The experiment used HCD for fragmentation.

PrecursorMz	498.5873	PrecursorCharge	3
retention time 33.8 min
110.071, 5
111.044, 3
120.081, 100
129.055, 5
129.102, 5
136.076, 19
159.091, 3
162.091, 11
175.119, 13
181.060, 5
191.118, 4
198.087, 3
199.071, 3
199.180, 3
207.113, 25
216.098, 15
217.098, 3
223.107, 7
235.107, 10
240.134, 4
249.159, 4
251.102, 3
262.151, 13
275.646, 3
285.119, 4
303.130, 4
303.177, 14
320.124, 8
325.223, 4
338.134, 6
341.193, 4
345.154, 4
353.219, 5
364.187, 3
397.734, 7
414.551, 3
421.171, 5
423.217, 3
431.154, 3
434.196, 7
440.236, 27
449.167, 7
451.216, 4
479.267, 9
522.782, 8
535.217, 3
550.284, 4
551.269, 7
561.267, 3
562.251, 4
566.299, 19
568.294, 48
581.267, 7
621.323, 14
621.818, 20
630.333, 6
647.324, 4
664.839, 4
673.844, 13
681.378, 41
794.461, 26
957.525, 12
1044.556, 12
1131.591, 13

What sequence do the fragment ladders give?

The 3+ precursor at m/z 498.5873 corresponds to a neutral mass of 1492.740 Da.

In the y series, reading runs from the C-terminus and begins at water plus a proton (19.018):
y1 175.119: +156.101 = R
y2 303.177: +128.058 = Q
y3 440.236: +137.059 = H
y4 568.294: +128.058 = Q
y5 681.378: +113.084 = L/I
y6 794.461: +113.083 = L/I
y7 957.525: +163.064 = Y
y8 1044.556: +87.031 = S
y9 1131.591: +87.035 = S
What remains between the final y ion and the whole peptide (MH+)? 362.16 = an unassigned stretch

Reading, N- to C-terminus: [362.16]SSYLLQHQR (unresolved stretches are given as masses). Each L may be isoleucine.

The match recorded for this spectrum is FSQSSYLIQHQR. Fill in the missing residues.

The gap of 362.16 is FSQ, calculated 362.159.
Peptide mass: 1492.742 Da (calculated).

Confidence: firm, 99%
Ions assigned:
175.119  y1+
303.177  y2+
440.236  y3+
568.294  y4+
681.378  y5+
341.193  y5++
794.461  y6+
397.734  y6++
957.525  y7+
479.267  y7++
1044.556  y8+
522.782  y8++
1131.591  y9+
566.299  y9++
630.333  y10++
673.844  y11++
235.107  b2+
550.284  y4-H2O+
551.269  y4-NH3+
621.323  y10-H2O++
621.818  y10-NH3++
664.839  y11-H2O++
217.098  b2-H2O+
345.154  b3-H2O+
207.113  a2+
198.087  int(SQ-H2O)
216.098  int(SQ)
223.107  int(SY-CO)
251.102  int(SY)
285.119  int(SQS-H2O)
303.130  int(SQS)
320.124  int(SSY-H2O)
338.134  int(SSY)
364.187  int(SYL)
451.216  int(SSYL)
110.071  imm H
120.081  imm F
136.076  imm Y